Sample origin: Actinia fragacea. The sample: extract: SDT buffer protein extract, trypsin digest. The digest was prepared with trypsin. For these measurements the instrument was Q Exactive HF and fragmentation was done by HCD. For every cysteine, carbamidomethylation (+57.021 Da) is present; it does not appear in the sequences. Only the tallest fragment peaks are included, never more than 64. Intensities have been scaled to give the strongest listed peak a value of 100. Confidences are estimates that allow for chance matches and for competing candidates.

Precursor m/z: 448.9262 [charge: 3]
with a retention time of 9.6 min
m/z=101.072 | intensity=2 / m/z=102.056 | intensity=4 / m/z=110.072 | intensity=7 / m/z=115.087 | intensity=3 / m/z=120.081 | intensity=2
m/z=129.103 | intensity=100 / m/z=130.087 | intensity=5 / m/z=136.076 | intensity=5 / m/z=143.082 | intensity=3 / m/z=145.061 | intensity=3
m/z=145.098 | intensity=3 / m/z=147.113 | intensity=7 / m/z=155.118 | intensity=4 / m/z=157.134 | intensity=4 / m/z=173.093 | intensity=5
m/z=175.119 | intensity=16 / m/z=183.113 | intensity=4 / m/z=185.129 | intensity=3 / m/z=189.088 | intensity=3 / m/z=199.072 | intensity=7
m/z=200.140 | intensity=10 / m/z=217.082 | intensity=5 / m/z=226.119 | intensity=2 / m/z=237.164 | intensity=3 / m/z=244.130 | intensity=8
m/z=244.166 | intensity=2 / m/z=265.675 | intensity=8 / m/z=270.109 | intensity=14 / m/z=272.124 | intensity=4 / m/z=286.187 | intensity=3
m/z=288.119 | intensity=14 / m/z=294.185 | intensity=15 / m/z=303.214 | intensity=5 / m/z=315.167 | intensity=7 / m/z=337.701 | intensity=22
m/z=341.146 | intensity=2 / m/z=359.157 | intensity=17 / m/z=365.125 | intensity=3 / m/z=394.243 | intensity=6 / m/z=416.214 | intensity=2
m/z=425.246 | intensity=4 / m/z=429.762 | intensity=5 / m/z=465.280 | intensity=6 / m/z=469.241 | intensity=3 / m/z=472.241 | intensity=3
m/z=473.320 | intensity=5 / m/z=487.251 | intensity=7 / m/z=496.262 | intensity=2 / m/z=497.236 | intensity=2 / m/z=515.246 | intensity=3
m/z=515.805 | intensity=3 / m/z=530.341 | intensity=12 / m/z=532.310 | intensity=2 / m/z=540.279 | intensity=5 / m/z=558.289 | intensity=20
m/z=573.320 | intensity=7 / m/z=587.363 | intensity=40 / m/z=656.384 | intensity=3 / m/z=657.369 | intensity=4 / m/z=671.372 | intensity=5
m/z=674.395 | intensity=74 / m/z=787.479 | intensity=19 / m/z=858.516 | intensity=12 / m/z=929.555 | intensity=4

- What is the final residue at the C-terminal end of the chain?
  Arginine [R].

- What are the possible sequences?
  AKDTAALSGGGIKR (confidence 99%)

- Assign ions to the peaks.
  AA-CO internal 115.087; AA internal 143.082; SG internal 145.061; TA-CO internal 145.098; AL-CO internal 157.134; TA internal 173.093; y1 175.119; b2-NH3 183.113; AL internal 185.129; DT-CO internal 189.088; DT-H2O internal 199.072; b2 200.140; DT internal 217.082; y4++ 237.164; b5++ 244.130; y5++ 265.675; DTA-H2O internal 270.109; y2-NH3 286.187; DTA internal 288.119; y6++ 294.185; y2 303.214; b3 315.167; y7++ 337.701; DTAA internal 359.157; y8++ 394.243; b4 416.214; y13+++ 425.246; y9++ 429.762; y10++ 465.280; b5-H2O 469.241; y4 473.320; b5 487.251; y11++ 515.805; y5 530.341; b6-H2O 540.279; b6 558.289; y12++ 573.320; y6 587.363; y7-H2O 656.384; y7-NH3 657.369; b7 671.372; y7 674.395; y8 787.479; y9 858.516; y10 929.555